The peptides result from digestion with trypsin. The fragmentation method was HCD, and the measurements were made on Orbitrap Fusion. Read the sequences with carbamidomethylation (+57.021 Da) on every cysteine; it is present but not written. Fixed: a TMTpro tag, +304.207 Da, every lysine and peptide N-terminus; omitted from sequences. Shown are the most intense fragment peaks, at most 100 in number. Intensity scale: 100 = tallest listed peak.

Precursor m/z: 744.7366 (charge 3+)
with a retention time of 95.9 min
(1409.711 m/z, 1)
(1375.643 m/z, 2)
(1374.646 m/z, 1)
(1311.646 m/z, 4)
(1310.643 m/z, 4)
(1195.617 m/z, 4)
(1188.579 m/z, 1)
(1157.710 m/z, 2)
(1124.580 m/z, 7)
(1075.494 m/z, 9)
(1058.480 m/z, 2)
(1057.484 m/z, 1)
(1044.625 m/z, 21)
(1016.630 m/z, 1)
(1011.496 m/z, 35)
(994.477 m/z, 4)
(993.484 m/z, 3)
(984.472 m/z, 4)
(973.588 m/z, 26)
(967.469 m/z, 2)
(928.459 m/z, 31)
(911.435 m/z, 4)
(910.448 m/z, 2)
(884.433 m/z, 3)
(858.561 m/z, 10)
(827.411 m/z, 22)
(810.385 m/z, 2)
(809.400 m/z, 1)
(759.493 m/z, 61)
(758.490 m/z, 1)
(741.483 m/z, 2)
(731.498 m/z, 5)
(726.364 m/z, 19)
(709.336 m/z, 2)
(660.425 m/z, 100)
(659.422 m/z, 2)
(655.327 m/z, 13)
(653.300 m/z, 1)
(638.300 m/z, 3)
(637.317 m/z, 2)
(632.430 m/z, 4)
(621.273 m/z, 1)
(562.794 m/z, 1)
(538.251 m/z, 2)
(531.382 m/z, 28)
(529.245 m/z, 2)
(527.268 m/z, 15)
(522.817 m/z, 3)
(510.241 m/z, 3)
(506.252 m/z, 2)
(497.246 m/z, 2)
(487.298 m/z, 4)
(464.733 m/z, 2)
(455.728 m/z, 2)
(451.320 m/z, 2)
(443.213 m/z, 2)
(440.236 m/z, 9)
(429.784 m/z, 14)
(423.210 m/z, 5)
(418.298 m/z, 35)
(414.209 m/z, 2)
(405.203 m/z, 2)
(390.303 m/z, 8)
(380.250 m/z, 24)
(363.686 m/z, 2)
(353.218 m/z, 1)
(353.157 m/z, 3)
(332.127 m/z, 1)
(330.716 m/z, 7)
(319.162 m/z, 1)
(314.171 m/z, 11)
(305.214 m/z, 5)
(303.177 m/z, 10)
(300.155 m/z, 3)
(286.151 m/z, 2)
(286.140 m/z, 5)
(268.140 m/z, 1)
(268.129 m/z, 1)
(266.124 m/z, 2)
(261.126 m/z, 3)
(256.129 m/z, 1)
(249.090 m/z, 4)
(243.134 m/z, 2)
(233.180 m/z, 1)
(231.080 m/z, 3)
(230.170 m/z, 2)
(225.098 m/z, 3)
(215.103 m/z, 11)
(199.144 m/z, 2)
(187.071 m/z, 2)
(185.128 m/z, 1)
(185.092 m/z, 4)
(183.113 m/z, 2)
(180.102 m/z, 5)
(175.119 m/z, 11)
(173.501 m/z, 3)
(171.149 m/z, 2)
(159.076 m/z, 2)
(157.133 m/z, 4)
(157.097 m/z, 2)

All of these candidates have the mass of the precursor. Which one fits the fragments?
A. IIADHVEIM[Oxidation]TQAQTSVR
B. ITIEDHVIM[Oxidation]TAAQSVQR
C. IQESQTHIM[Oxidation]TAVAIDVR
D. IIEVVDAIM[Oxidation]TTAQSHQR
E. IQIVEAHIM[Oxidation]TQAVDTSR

Result: D, IIEVVDAIM[Oxidation]TTAQSHQR. Matching b and y ions: 3 for A, 4 for B, 2 for C, 23 for D and 2 for E.

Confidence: firm
Peak labels:
175.119	y1
303.177	y2
440.236	y3
527.268	y4
655.327	y5
726.364	y6
363.686	y6++
827.411	y7
414.209	y7++
928.459	y8
464.733	y8++
1075.494	y9
538.251	y9++
1188.579	y10
1374.646	y12
418.298	b1
531.382	b2
660.425	b3
759.493	b4
858.561	b5
973.588	b6
1044.625	b7
1157.710	b8
286.151	y2-NH3
423.210	y3-NH3
510.241	y4-NH3
637.317	y5-H2O
638.300	y5-NH3
319.162	y5-H2O++
709.336	y6-NH3
809.400	y7-H2O
810.385	y7-NH3
405.203	y7-H2O++
910.448	y8-H2O
911.435	y8-NH3
455.728	y8-H2O++
1011.496	y9-CH4SO
1057.484	y9-H2O
506.252	y9-CH4SO++
529.245	y9-H2O++
1124.580	y10-CH4SO
1195.617	y11-CH4SO
1310.643	y12-CH4SO
1409.711	y13-CH4SO
741.483	b4-H2O
390.303	a1
632.430	a3
731.498	a4
1016.630	a7
157.133	int. AI-CO
159.076	int. DA-CO
171.149	int. VV-CO
185.128	int. AI
187.071	int. DA
199.144	int. VV
215.103	int. VD
225.098	int. SH
231.080	int. M[Oxidation]T-H2O
243.134	int. IE
249.090	int. M[Oxidation]T
261.126	int. IM[Oxidation]
266.124	int. HQ
286.140	int. VDA
300.155	int. DAI
314.171	int. VVD
353.157	int. QSH
443.213	int. EVVD
305.214	cleaved tag
1058.480	y9-H2O iso1
1311.646	y12-CH4SO iso1
1375.643	y12 iso1